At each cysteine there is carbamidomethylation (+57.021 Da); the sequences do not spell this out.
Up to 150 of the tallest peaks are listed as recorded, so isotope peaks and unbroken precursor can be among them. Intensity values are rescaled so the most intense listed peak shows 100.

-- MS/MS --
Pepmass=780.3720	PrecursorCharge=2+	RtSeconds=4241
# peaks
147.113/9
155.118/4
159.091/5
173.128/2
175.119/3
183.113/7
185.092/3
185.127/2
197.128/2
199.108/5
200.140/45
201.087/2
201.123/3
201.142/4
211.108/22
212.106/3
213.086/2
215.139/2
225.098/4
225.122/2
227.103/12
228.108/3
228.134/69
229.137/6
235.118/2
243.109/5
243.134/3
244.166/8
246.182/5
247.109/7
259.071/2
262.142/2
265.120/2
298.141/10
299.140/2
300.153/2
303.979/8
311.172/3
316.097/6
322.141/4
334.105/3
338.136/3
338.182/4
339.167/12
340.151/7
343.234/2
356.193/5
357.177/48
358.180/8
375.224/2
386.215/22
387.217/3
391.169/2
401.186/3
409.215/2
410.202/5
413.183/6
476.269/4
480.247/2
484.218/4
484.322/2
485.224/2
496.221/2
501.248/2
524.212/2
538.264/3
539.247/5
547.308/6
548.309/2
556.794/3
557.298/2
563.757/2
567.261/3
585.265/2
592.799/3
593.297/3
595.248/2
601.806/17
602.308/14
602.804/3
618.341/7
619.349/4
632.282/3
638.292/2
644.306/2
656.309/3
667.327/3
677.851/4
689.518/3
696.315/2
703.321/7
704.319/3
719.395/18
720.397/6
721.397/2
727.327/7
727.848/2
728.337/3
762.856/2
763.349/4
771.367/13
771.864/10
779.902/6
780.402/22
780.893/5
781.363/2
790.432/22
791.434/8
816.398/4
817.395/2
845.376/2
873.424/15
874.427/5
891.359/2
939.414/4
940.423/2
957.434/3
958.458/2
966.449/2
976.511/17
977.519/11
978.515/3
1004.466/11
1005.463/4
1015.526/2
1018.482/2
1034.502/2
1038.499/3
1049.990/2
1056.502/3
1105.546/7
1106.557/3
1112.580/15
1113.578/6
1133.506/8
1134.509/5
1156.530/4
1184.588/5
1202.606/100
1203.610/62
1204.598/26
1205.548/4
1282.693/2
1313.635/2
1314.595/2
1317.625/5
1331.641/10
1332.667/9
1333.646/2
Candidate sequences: {"QNLAEMGLAMDPNR": "99%"}
PTMs: none; Bond coverage: 10 of 13; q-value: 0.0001; Taxon: Bos taurus; Neutral mass: 1558.729 Da
Marked peaks: y1 (175.119) | b2-H2O (225.098) | b2 (243.109) | b3-H2O (338.182) | b3-NH3 (339.167) | b3 (356.193) | y3 (386.215) | y3 isotope (387.217) | b4-H2O (409.215) | b4-NH3 (410.202) | y4-NH3 (484.218) | y4-NH3 isotope (485.224) | b5-H2O (538.264) | b5-NH3 (539.247) | y10^2+ (567.261) | y5 (632.282) | y6 (703.321) | y6 isotope (704.319) | p-H2O^2+ (771.367) | p-H2O^2+ isotope (771.864) | y7 (816.398) | y7 isotope (817.395) | y8 (873.424) | y8 isotope (874.427) | y9 (1004.466) | y9 isotope (1005.463) | y10 (1133.506) | y10 isotope (1134.509) | y12 (1317.625)

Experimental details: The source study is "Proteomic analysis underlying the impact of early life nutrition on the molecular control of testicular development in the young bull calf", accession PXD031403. The sample is from Bos taurus. The protease here was trypsin. Instrument and fragmentation method: Q Exactive, HCD.